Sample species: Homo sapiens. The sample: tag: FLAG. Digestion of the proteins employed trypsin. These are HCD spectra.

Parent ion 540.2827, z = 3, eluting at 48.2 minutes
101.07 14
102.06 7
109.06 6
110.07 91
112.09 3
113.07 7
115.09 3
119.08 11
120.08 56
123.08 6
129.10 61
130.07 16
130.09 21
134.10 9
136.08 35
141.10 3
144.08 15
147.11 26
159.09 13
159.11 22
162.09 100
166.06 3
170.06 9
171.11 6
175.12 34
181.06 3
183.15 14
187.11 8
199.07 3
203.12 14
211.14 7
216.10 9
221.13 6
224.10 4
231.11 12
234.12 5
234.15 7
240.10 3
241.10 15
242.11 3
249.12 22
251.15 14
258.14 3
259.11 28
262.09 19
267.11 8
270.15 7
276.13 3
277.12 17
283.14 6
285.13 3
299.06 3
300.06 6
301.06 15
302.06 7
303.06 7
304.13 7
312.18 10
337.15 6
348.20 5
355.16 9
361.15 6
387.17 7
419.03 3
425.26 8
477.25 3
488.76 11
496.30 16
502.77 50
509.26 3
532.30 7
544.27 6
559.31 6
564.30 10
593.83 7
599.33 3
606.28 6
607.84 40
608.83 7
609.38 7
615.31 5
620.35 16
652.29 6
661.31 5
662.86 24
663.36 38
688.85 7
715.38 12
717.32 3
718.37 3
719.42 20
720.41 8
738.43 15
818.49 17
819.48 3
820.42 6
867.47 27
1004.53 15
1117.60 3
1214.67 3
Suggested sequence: (ac)-FSQPLHEEIALHR
Est. probability: 99%
PTMs: acetylation on the N-terminus; Precursor error: -0.0 ppm; Taxon: Homo sapiens; Order not fixed by the main ion series: none
Annotation: 101.07: imm Q, 102.06: imm E, 110.07: imm H, 112.09: imm R-17, 120.08: imm F, 162.09: a1, 175.12: y1, 183.15: internal-PL-28, 211.14: internal-PL, 216.10: internal-SQ, 249.12: a2, 251.15: internal-LH, 259.11: b2-18, 267.11: internal-HE, 277.12: b2, 312.18: y2, 348.20: internal-PLH, 387.17: b3-18, 425.26: y3, 477.25: internal-PLHE, 496.30: y4, 502.77: y8(2+), 559.31: y9(2+), 599.33: y10-17(2+), 606.28: internal-PLHEE, 607.84: y10(2+), 609.38: y5, 615.31: b5, 662.86: y11-18(2+), 663.36: y11-17(2+), 715.38: y12(2+), 720.41: y6-18, 738.43: y6, 867.47: y7, 1004.53: y8, 1117.60: y9, 1214.67: y10